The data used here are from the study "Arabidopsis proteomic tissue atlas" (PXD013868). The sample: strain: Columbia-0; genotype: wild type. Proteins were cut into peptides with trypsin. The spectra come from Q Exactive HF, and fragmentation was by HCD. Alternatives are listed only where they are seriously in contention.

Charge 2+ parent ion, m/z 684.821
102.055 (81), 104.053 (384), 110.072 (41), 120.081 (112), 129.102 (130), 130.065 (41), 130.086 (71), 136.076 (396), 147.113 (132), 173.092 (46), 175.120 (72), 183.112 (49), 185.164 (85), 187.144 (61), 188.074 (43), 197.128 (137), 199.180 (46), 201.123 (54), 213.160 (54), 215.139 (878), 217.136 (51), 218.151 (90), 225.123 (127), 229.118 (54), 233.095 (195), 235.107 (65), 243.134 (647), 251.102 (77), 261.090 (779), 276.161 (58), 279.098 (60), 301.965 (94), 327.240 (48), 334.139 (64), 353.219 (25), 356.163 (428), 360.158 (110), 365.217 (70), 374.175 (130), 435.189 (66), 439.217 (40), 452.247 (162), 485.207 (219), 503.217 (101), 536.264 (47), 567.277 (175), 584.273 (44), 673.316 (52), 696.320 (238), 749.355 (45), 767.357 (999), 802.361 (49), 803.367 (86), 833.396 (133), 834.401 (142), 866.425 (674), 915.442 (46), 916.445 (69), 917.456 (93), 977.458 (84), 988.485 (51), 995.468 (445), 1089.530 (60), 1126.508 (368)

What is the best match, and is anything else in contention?
ELMEVAEDSFAK [confident, 99%]

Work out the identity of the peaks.
102.055 a1+; 104.053 immonium M; 120.081 immonium F; 129.102 y1-H2O+; 130.086 y1-NH3+; 147.113 y1+; 201.123 y2-NH3+; 215.139 a2+; 218.151 y2+; 225.123 b2-H2O+; 229.118 EV internal; 233.095 ME-CO internal; 235.107 SF internal; 243.134 b2+; 261.090 ME internal; 356.163 b3-H2O+; 360.158 MEV internal; 365.217 y3+; 374.175 b3+; 452.247 y4+; 485.207 b4-H2O+; 503.217 b4+; 567.277 y5+; 584.273 b5-H2O+; 673.316 b6+; 696.320 y6+; 767.357 y7+; 802.361 b7+; 866.425 y8+; 977.458 y9-H2O+; 995.468 y9+; 1126.508 y10+